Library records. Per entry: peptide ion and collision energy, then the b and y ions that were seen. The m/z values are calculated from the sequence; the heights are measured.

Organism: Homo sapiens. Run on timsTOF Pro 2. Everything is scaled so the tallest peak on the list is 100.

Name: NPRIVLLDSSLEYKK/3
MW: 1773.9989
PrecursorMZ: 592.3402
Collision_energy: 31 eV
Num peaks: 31
241.148 30 b4 2+
275.208 30 y2
290.682 41 b5 2+
340.703 39 y5 2+
384.219 22 y6 2+
427.735 15 y7 2+
438.271 30 y3
461.279 22 b8 2+
481.288 28 b4
485.248 32 y8 2+
504.795 26 b9 2+
541.790 39 y9 2+
567.314 20 y4
580.357 36 b5
647.866 32 y11 2+
680.398 30 y5
693.441 100 b6
767.430 16 y6
782.459 3 y13 2+
806.525 24 b7
830.985 14 y14 2+
854.462 24 y7
921.552 16 b8
969.489 36 y8
1008.584 25 b9
1082.573 15 y9
1095.616 30 b10
1195.657 16 y10
1208.700 12 b11
1294.725 7 y11
1337.742 11 b12

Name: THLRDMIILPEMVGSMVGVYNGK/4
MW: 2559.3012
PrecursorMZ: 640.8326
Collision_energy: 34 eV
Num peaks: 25
312.167 58 b5 2+
318.177 55 y3
319.169 73 y6 2+
434.223 9 y8 2+
434.229 48 b7 2+
481.241 100 y4
490.771 66 b8 2+
547.313 77 b9 2+
580.309 28 y5
595.839 55 b10 2+
623.326 36 b5
637.330 35 y6
660.361 67 b11 2+
725.881 66 b12 2+
736.399 44 y7
775.415 52 b13 2+
867.439 33 y8
867.451 45 b7
954.471 70 y9
962.496 44 b17 2+
980.535 60 b8
1011.493 24 y10
1093.619 64 b9
1110.561 47 y11
1319.714 35 b11

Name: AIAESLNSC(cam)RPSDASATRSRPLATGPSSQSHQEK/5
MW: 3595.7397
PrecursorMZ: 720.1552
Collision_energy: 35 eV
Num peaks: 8
256.166 100 b3
541.273 78 y4
628.305 60 y5
843.396 83 y7
855.432 9 y16 2+
866.402 60 b17 2+
1185.549 17 y11
1256.587 72 y12

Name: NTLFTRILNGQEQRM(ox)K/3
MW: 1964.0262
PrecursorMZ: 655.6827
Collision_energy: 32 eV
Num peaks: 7
216.098 73 b2
329.182 57 b3
476.250 42 b4
733.399 89 b6
745.399 44 y12 2+
818.933 100 y13 2+
875.475 14 y14 2+

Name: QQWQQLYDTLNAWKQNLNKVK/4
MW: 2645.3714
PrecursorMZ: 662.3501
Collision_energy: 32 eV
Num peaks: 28
257.124 24 b2
443.204 24 b3
486.303 11 y8 2+
488.319 24 y4
571.262 28 b4
579.343 22 y9 2+
601.403 41 y5
614.862 32 y10 2+
671.883 71 y11 2+
699.321 37 b5
715.446 24 y6
728.425 29 y12 2+
778.949 21 y13 2+
812.405 37 b6
836.462 33 y14 2+
843.505 17 y7
902.444 20 b14 2+
917.994 100 y15 2+
971.600 24 y8
974.536 30 y16 2+
975.468 10 b7
1038.565 18 y17 2+
1090.495 20 b8
1157.679 14 y9
1191.543 5 b9
1228.716 13 y10
1342.759 13 y11
1489.707 6 b12

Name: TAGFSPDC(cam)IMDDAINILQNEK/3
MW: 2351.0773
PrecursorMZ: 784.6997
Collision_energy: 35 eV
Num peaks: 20
390.198 100 y3
464.214 14 b5
518.257 55 y4
631.341 36 y5
676.294 25 b7
702.345 65 y12 2+
744.425 46 y6
836.324 38 b8
858.468 46 y7
949.408 46 b9
971.552 69 y8
988.459 40 y17 2+
1080.449 21 b10
1090.504 50 y19 2+
1272.643 12 y11
1310.503 28 b12
1381.540 23 b13
1403.683 13 y12
1494.624 56 b14
1608.667 20 b15